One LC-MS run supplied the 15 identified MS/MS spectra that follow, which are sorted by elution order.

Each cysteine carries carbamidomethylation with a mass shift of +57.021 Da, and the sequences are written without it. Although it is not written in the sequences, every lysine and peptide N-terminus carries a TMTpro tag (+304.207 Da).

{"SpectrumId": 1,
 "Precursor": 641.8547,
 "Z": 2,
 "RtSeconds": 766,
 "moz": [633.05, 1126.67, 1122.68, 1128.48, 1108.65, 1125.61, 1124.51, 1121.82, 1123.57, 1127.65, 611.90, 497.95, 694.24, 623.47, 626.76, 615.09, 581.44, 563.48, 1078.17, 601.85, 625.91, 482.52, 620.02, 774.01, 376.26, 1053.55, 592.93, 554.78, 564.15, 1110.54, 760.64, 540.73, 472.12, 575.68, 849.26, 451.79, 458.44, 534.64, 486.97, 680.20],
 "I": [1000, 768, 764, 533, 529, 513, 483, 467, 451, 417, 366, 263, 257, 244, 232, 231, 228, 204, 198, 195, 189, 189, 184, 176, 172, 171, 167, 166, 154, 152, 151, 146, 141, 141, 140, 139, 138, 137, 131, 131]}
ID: EMHVGHLR
Est. probability: 0.98
Modified residues: only the fixed ones
Theoretical neutral mass: 1281.6937 Da
Precursor error: +0.9 ppm
Measured neutral mass: 1281.695 Da
Order not fixed by the main ion series: E1-H3, G5-L7
Labelled peaks:
mz,ion
482.52,y(4)
581.44,y(5)
633.05,prec-H2O²⁺
1108.65,b(7)

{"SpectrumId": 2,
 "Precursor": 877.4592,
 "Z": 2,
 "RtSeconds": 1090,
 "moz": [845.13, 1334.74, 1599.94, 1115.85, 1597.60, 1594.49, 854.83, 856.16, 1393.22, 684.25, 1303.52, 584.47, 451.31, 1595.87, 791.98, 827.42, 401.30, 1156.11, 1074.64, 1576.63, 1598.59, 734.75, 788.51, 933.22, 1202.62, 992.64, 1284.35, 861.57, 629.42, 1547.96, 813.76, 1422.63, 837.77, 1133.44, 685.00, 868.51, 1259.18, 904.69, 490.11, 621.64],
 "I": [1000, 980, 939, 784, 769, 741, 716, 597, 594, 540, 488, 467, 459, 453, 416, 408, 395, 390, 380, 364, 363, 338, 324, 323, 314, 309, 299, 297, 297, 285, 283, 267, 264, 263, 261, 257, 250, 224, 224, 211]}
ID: DSNTSYTETK
Est. probability: 0.90
Modified residues: only the fixed ones
Theoretical neutral mass: 1752.9027 Da
Precursor error: +0.7 ppm
Measured neutral mass: 1752.904 Da
Order not fixed by the main ion series: S2-N3, T4-E8
Labelled peaks:
mz,ion
451.31,y(1)
621.64,b(3)
868.51,prec-H2O²⁺
1133.44,y(7)
1202.62,b(8)
1303.52,b(9)
1334.74,y(9)

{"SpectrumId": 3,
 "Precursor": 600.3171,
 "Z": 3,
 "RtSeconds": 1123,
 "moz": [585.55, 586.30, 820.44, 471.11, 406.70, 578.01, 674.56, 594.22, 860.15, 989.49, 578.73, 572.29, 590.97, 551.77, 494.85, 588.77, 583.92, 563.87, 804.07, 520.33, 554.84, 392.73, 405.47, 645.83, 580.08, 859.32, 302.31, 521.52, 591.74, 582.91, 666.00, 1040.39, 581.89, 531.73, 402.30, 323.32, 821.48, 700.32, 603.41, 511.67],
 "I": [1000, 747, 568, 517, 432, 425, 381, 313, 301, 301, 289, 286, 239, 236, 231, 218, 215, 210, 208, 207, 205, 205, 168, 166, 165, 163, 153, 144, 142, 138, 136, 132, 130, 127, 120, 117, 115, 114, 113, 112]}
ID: GIQAHEVDNEVQR
Est. probability: 0.99
Modified residues: only the fixed ones
Theoretical neutral mass: 1797.9294 Da
Precursor error: +0.0 ppm
Measured neutral mass: 1797.929 Da
Order not fixed by the main ion series: G1-Q3, N9-E10, V11-R13
Labelled peaks:
mz,ion
323.32,y(5)²⁺
402.30,y(3)
406.70,b(5)²⁺
471.11,b(6)²⁺
494.85,y(8)²⁺
520.33,b(7)²⁺
578.01,b(8)²⁺
594.22,prec-H2O³⁺
603.41,b(3)
674.56,b(4)
804.07,b(12)-H2O²⁺
859.32,y(7)

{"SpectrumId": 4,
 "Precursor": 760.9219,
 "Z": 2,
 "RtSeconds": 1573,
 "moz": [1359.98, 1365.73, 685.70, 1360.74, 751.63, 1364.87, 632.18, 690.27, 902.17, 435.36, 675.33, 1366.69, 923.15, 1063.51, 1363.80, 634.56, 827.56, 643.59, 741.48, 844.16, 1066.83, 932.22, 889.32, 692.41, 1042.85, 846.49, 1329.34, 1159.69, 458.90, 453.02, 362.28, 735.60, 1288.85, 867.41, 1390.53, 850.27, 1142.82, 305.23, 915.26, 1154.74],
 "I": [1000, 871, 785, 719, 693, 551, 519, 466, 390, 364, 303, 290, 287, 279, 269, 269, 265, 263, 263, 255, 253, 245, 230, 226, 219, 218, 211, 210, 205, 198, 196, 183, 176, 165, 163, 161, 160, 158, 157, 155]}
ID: GNIQEVNSTVR
Est. probability: 0.90
Modified residues: only the fixed ones
Theoretical neutral mass: 1519.8279 Da
Precursor error: +0.9 ppm
Measured neutral mass: 1519.829 Da
Order not fixed by the main ion series: N2-E5, V6-R11
Labelled peaks:
mz,ion
362.28,b(1)
675.33,y(6)
751.63,prec-H2O²⁺
846.49,b(5)
1159.69,y(10)

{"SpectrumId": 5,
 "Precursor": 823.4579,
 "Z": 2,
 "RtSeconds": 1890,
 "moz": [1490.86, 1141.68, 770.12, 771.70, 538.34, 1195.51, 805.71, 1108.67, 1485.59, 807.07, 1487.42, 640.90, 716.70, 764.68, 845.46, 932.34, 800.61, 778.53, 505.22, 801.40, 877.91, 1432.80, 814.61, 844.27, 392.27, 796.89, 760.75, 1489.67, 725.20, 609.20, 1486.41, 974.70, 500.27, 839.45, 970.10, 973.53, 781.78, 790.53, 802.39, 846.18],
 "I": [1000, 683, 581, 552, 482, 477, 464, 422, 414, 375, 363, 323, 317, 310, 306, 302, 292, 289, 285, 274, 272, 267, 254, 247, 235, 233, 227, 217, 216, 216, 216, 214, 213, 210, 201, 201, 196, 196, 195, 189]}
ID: SLSSCPATSK
Est. probability: 0.99
Modified residues: only the fixed ones
Theoretical neutral mass: 1644.9002 Da
Precursor error: +0.6 ppm
Measured neutral mass: 1644.901 Da
Order not fixed by the main ion series: S3-C5, P6-T8
Labelled peaks:
mz,ion
392.27,b(1)
505.22,b(2)
538.34,y(2)
790.53,y(5)-NH3
814.61,prec-H2O²⁺
839.45,b(5)
1108.67,b(8)
1141.68,y(8)
1195.51,b(9)

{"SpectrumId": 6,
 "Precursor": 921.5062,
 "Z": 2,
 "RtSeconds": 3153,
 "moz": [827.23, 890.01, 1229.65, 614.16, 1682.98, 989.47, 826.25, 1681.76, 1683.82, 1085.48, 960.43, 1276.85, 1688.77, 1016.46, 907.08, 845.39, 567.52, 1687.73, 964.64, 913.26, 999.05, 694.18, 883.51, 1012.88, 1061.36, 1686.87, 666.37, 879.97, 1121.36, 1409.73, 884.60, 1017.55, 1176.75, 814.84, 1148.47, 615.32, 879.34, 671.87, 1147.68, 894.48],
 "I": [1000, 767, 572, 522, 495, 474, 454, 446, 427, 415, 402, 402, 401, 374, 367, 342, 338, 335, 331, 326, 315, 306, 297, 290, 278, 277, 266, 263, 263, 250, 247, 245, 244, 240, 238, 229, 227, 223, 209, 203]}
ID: EFIANHPDYK
Est. probability: 0.90
Modified residues: only the fixed ones
Theoretical neutral mass: 1840.9969 Da
Precursor error: +0.5 ppm
Measured neutral mass: 1840.998 Da
Order not fixed by the main ion series: E1-I3, A4-N5, P7-D8, Y9-K10
Labelled peaks:
mz,ion
614.16,y(2)
615.32,y(2) iso1
666.37,a(3)
694.18,b(3)
826.25,y(4)
879.34,b(5)
913.26,prec-NH3²⁺
1016.46,b(6)
1017.55,b(6) iso1
1148.47,y(7)

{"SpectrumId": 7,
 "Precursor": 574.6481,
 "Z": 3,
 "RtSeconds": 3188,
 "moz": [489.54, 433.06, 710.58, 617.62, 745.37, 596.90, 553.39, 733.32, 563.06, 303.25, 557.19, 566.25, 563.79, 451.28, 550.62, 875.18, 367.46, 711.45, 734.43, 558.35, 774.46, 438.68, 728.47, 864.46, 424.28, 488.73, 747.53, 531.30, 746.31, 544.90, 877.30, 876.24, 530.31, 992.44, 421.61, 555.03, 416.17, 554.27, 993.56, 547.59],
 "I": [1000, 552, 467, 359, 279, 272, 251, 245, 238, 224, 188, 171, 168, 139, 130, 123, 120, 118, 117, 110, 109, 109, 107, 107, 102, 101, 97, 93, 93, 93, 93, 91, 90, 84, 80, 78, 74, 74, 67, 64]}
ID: SNVQMLQSNLQR
Est. probability: 0.99
Modified residues: only the fixed ones
Theoretical neutral mass: 1720.9215 Da
Precursor error: +0.6 ppm
Measured neutral mass: 1720.922 Da
Order not fixed by the main ion series: S1-Q4
Labelled peaks:
mz,ion
303.25,y(2)
416.17,y(3)
433.06,b(5)²⁺
489.54,b(6)²⁺
530.31,y(4)
553.39,b(7)²⁺
596.90,b(8)²⁺
617.62,y(5)
710.58,b(10)²⁺
733.32,b(4)
734.43,b(4) iso1
745.37,y(6)
746.31,y(6) iso1
774.46,b(11)²⁺
864.46,b(5)

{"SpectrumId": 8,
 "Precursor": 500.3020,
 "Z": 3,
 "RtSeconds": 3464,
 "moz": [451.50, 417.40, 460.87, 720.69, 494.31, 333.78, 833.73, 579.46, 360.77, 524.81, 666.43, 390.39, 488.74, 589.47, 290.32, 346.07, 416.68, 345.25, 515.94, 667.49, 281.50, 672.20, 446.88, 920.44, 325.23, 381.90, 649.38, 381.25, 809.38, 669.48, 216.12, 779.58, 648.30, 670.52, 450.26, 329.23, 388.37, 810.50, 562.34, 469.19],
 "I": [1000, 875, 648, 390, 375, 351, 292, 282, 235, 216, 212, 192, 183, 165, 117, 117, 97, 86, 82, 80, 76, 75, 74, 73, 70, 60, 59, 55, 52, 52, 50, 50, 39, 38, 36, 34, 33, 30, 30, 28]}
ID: GNIMLSQK
Est. probability: 0.99
Modified residues: only the fixed ones
Theoretical neutral mass: 1497.8834 Da
Precursor error: +0.5 ppm
Measured neutral mass: 1497.884 Da
Order not fixed by the main ion series: G1-I3
Labelled peaks:
mz,ion
290.32,y(2)²⁺
333.78,y(3)²⁺
360.77,b(4)²⁺
390.39,y(4)²⁺
417.40,b(5)²⁺
446.88,y(5)-H2O²⁺
451.50,y(1)
460.87,b(6)²⁺
494.31,prec-H2O³⁺
515.94,b(7)-H2O²⁺
524.81,b(7)²⁺
579.46,y(2)
589.47,b(3)
666.43,y(3)
667.49,y(3) iso1
720.69,b(4)
779.58,y(4)
833.73,b(5)
920.44,b(6)

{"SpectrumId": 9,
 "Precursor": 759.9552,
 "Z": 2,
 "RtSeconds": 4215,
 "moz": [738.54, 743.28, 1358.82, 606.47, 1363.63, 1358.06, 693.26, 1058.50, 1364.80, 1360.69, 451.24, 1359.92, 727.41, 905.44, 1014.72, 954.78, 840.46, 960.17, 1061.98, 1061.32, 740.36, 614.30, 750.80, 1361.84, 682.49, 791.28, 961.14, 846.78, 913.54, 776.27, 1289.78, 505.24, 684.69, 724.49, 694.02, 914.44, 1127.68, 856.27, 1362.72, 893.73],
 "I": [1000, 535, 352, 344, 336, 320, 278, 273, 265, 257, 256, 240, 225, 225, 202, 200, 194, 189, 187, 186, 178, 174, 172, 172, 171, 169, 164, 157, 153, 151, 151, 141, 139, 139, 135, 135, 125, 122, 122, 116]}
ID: SLTGIEYK
Est. probability: 0.90
Modified residues: only the fixed ones
Theoretical neutral mass: 1517.8950 Da
Precursor error: +0.5 ppm
Measured neutral mass: 1517.896 Da
Order not fixed by the main ion series: G4-I5
Labelled peaks:
mz,ion
451.24,y(1)
505.24,b(2)
606.47,b(3)
614.30,y(2)
743.28,y(3)
750.80,prec-H2O²⁺
776.27,b(5)
905.44,b(6)
913.54,y(5)
1127.68,y(7)

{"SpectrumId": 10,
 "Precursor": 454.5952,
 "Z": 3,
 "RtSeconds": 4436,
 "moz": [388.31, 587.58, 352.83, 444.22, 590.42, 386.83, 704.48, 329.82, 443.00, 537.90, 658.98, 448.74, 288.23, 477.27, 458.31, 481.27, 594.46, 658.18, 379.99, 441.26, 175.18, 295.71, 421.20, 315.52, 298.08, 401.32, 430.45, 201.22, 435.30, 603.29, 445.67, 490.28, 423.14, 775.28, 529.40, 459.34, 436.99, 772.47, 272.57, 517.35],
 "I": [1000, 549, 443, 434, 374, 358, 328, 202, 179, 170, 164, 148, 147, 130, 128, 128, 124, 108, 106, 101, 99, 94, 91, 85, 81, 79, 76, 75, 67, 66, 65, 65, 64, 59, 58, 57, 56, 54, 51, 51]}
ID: DGLNAEGLLR
Est. probability: 0.99
Modified residues: only the fixed ones
Theoretical neutral mass: 1360.7635 Da
Precursor error: +0.2 ppm
Measured neutral mass: 1360.764 Da
Order not fixed by the main ion series: D1-G2
Labelled peaks:
mz,ion
175.18,y(1)
201.22,y(3)²⁺
288.23,y(2)
295.71,b(3)²⁺
329.82,y(6)²⁺
352.83,b(4)²⁺
386.83,y(7)²⁺
388.31,b(5)²⁺
401.32,y(3)
441.26,y(4)-NH3
448.74,prec-H2O³⁺
458.31,y(4)
477.27,b(2)
481.27,b(7)²⁺
537.90,b(8)²⁺
587.58,y(5)
590.42,b(3)
594.46,b(9)²⁺
704.48,b(4)
772.47,y(7)

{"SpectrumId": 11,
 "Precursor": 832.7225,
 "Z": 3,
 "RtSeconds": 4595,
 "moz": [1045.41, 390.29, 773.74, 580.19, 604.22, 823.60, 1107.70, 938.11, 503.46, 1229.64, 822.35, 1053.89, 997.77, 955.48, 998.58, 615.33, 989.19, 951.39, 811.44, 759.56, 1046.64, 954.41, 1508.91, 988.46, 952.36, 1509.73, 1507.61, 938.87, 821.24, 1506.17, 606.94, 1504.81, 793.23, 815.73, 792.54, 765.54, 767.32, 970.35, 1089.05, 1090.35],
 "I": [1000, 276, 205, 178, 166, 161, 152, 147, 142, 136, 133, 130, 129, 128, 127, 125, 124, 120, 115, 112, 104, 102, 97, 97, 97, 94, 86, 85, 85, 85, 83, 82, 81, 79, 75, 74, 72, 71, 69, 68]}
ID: NGSYDIGM[Oxidation]ACGVESMTLSQR
Est. probability: 0.90
Modified residues: oxidation on M8
Theoretical neutral mass: 2495.1415 Da
Precursor error: +1.7 ppm
Measured neutral mass: 2495.146 Da
Order not fixed by the main ion series: N1-I6, G7-A9, G11-V12, S14-M15, S18-R20
Labelled peaks:
mz,ion
390.29,y(3)
503.46,y(4)
604.22,y(5)
615.33,b(9)²⁺
773.74,b(12)²⁺
822.35,y(7)
938.11,b(15)-H2O²⁺
951.39,y(8)
954.41,b(6)
988.46,b(16)-H2O²⁺
997.77,b(16)²⁺
1045.41,b(17)-H2O²⁺
1053.89,b(17)²⁺
1090.35,y(10)-NH3
1107.70,y(10)
1229.64,b(9)

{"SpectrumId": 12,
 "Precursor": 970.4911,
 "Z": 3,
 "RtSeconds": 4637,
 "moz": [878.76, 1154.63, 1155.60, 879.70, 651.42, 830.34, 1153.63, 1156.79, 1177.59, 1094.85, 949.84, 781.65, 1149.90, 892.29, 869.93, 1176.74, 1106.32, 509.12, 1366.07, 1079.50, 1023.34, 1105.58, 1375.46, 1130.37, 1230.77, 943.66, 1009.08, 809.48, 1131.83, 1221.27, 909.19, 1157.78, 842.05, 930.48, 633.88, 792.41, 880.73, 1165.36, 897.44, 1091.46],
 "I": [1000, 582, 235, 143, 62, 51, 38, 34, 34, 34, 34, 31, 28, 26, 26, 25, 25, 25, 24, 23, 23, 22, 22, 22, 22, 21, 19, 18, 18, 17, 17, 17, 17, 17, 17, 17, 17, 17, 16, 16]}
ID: GGSTGGGGGFDPPPAYHEVVDAEK
Est. probability: 0.90
Modified residues: only the fixed ones
Theoretical neutral mass: 2908.4488 Da
Precursor error: +0.9 ppm
Measured neutral mass: 2908.451 Da
Order not fixed by the main ion series: G1-D11, P14-Y16, H17-V19, V20-D21, A22-K24
Labelled peaks:
mz,ion
651.42,y(3)
781.65,y(11)²⁺
878.76,y(13)²⁺
1023.34,b(19)²⁺
1130.37,b(21)²⁺
1154.63,b(11)
1155.60,b(11) iso1
1230.77,y(8)

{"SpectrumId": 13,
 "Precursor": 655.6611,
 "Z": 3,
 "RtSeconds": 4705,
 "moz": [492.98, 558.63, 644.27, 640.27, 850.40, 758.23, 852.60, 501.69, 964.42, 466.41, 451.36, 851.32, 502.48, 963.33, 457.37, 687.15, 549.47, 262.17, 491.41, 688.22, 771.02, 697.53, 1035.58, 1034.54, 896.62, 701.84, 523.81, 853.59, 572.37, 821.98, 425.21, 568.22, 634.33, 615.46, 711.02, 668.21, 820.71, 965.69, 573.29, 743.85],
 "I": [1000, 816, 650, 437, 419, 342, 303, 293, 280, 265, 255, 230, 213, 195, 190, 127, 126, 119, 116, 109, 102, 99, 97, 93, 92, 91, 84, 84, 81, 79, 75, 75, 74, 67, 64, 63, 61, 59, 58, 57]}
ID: GEPGGQTALYDFYSR
Est. probability: 0.90
Modified residues: only the fixed ones
Theoretical neutral mass: 1963.9600 Da
Precursor error: +0.7 ppm
Measured neutral mass: 1963.961 Da
Order not fixed by the main ion series: G1-E2, P3-Q6, S14-R15
Labelled peaks:
mz,ion
262.17,y(2)
425.21,y(3)
457.37,b(7)-H2O²⁺
466.41,b(7)²⁺
491.41,b(2)
492.98,b(8)-H2O²⁺
501.69,b(8)²⁺
549.47,b(9)-H2O²⁺
558.63,b(9)²⁺
568.22,y(9)²⁺
572.37,y(4)
640.27,b(10)²⁺
687.15,y(5)
697.53,b(11)²⁺
771.02,b(12)²⁺
850.40,y(6)
851.32,y(6) iso1
852.60,b(13)²⁺
963.33,y(7)
1034.54,y(8)

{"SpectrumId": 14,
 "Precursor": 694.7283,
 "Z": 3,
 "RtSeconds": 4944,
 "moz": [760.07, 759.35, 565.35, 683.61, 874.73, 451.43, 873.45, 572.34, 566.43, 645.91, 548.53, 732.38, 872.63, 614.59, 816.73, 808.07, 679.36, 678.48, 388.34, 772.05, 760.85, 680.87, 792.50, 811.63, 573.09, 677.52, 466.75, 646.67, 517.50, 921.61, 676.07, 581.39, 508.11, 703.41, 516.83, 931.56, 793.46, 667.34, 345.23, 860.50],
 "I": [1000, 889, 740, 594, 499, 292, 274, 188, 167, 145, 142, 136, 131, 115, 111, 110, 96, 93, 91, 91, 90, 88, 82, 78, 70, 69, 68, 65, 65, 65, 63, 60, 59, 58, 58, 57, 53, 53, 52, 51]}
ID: QSLVQATEENLNK
Est. probability: 0.99
Modified residues: only the fixed ones
Theoretical neutral mass: 2081.1614 Da
Precursor error: +0.8 ppm
Measured neutral mass: 2081.163 Da
Order not fixed by the main ion series: Q1-V4, T7-E8
Labelled peaks:
mz,ion
451.43,y(1)
565.35,y(2)
566.43,y(2) iso1
572.34,b(8)-H2O²⁺
581.39,b(8)²⁺
645.91,b(9)²⁺
676.07,y(9)²⁺
678.48,y(3)
732.38,b(4)
759.35,b(11)²⁺
792.50,y(4)
793.46,y(4) iso1
816.73,b(12)²⁺ or y(12)-H2O²⁺
860.50,b(5)
921.61,y(5)
931.56,b(6)

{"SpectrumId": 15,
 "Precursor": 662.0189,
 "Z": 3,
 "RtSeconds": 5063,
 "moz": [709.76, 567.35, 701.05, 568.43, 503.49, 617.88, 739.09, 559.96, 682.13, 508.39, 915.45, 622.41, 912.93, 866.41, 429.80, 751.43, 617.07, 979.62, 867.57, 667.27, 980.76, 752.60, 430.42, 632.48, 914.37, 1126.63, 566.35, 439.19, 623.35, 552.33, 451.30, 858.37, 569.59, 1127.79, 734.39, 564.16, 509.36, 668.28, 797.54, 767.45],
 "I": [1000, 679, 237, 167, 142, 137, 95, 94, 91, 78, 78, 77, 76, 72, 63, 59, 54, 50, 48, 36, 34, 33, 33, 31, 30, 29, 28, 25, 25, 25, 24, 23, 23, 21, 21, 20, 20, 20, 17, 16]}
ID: FDPGHFLDENGK
Est. probability: 0.99
Modified residues: only the fixed ones
Theoretical neutral mass: 1983.0347 Da
Precursor error: +0.1 ppm
Measured neutral mass: 1983.035 Da
Order not fixed by the main ion series: F1-D2, P3-G4
Labelled peaks:
mz,ion
429.80,b(5)²⁺
451.30,y(1)
503.49,b(6)²⁺
508.39,y(2)
509.36,y(2) iso1
559.96,b(7)²⁺
567.35,b(2)
568.43,b(2) iso1
622.41,y(3)
632.48,y(8)²⁺
682.13,b(9)²⁺
709.76,y(10)²⁺
734.39,y(4)-NH3
739.09,b(10)²⁺
751.43,y(4)
752.60,y(4) iso1
858.37,b(5)
866.41,y(5)
867.57,y(5) iso1
979.62,y(6)
980.76,y(6) iso1
1126.63,y(7)
1127.79,y(7) iso1

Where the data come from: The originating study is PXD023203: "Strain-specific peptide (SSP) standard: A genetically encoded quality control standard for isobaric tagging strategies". The origin of the sample is Mus musculus. Recorded for this sample: material: liver; mixed channels: liver from 8 mouse strains (129S1/SvImJ, A/J, C57BL/6J, CAST/EiJ, NOD/ShiLtJ, NZO/HlLtJ, PWK/PhJ, WSB/EiJ). The proteins underwent trypsin digestion. Mass spectrometer Orbitrap Eclipse, fragmentation CID. Expect fragment mass errors of up to 0.5 m/z.